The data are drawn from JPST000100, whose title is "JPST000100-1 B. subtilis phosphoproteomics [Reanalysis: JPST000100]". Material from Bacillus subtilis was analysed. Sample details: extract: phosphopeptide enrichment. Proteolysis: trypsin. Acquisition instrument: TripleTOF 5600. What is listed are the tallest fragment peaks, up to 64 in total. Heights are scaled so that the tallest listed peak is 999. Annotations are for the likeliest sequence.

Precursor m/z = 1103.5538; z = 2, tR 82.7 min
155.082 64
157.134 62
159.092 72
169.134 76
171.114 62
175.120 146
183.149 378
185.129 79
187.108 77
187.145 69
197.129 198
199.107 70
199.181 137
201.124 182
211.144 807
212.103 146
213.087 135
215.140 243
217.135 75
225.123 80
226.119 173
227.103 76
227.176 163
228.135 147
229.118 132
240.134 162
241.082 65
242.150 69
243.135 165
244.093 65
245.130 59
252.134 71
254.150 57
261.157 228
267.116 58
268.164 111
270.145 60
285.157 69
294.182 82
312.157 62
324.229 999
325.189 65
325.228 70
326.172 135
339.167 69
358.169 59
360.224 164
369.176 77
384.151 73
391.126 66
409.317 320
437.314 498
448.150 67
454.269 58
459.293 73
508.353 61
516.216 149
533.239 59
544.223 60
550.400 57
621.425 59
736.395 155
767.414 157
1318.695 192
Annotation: 294.18 = y2, 736.40 = y6, 1318.70 = y12, 391.13 = b3, 448.15 = b4, 213.09 = b2-CH4SO, 384.15 = b4-CH4SO
Top hit: M(+15.99)ENGIVDLPATLAEALEEFK (very likely)
Modified residues: oxidation on M1; Molecular formula: C97H156N22O34S; Matched intensity: 9%; Bonds covered: 5 of 19; Organism: Bacillus subtilis; Observed mass: 2205.093 Da